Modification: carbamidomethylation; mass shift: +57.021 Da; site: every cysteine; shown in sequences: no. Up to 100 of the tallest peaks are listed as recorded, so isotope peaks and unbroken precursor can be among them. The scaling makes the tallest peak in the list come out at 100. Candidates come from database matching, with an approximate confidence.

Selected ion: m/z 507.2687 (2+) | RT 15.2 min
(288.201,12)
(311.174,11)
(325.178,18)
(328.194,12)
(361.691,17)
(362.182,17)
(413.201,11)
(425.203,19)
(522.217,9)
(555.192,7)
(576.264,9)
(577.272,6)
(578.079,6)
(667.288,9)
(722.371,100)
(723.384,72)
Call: YKPISDYK
Est. probability: 0.90
Other candidates: none found
PTMs: none
Chemical formula: C48H72N10O14
Calculated monoisotopic mass: 1012.5229 Da
Precursor mass error: -0.1 ppm
Intensity explained: 48%
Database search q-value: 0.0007
Observed mass: 1012.523 Da
Order not shown by the fragments: Y1-K2, P3-S5, D6-K8
Peak labels:
ion	m/z
y3+ +DYK	425.203
y6+ +PIS	722.371
y6++	361.691
internal PISD	413.201
internal PISDY	576.264
internal PISDY isotope	577.272

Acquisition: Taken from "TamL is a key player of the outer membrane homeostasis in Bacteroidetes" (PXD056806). The biological source of the sample is Flavobacterium johnsoniae. Peptides were generated by digestion with trypsin. Measured on timsTOF Pro.